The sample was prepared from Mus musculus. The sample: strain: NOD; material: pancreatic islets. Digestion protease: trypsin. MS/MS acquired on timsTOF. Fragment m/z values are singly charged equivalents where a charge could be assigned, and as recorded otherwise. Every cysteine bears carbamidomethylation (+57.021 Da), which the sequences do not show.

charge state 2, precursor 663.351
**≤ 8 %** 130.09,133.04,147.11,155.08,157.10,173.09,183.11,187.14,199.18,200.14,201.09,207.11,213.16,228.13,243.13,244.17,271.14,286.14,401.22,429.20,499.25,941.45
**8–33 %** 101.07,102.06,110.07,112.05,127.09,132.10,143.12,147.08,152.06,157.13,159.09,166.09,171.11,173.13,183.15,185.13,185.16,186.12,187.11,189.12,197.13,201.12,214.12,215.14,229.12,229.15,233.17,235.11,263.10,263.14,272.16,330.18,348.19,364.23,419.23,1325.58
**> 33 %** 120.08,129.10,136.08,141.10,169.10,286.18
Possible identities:
1. NVGLDIEAEVPAV | 99%
Modified residues: none
Chemical formula: C58H96N14O21
Theoretical neutral mass: 1324.6874 Da
Intensity explained: 18%
Backbone bonds with an ion: 6 of 12
Measured neutral mass: 1324.687 Da
Specificity: one end was not made by the enzyme
Fragment assignments: 102.06 [imm. E]; 171.11 [y2-H2O]; 186.12 [a2]; 189.12 [y2]; 214.12 [b2]; 271.14 [b3]; 286.18 [y3]; 499.25 [b5]; 941.45 [b9]